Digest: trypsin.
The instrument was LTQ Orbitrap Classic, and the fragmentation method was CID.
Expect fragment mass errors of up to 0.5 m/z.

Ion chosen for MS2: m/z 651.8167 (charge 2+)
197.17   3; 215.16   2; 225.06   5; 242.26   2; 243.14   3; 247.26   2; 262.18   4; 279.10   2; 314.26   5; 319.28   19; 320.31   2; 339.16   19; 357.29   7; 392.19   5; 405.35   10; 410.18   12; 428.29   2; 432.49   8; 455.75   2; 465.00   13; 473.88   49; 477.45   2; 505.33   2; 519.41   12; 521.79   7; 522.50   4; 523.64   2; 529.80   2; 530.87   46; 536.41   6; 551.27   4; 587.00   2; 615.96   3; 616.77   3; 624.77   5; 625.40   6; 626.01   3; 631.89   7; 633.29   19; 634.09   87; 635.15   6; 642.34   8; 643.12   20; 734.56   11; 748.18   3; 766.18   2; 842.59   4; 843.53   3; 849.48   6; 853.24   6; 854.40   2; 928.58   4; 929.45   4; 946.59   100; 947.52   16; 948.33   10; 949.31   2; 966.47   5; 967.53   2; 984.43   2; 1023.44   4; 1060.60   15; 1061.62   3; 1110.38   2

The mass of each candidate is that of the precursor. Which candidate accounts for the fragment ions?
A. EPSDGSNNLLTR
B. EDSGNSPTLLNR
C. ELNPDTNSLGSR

C, sequence ELNPDTNSLGSR. Matched b and y ions: 3 for A, 4 for B and 15 for C.

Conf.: very strong
Matched peaks: 215.16 [a2], 243.14 [b2], 262.18 [y2], 319.28 [y3], 339.16 [b3-H2O], 357.29 [b3], 432.49 [y4], 465.00 [y9-H2O++], 473.88 [y9++], 519.41 [y5], 530.87 [y10++], 551.27 [b5-H2O], 633.29 [y6], 643.12 [precursor-H2O++], 734.56 [y7], 849.48 [y8], 928.58 [y9-H2O], 929.45 [y9-NH3], 946.59 [y9], 947.52 [y9 M+1], 966.47 [b9-H2O], 984.43 [b9], 1060.60 [y10], 1061.62 [y10 M+1]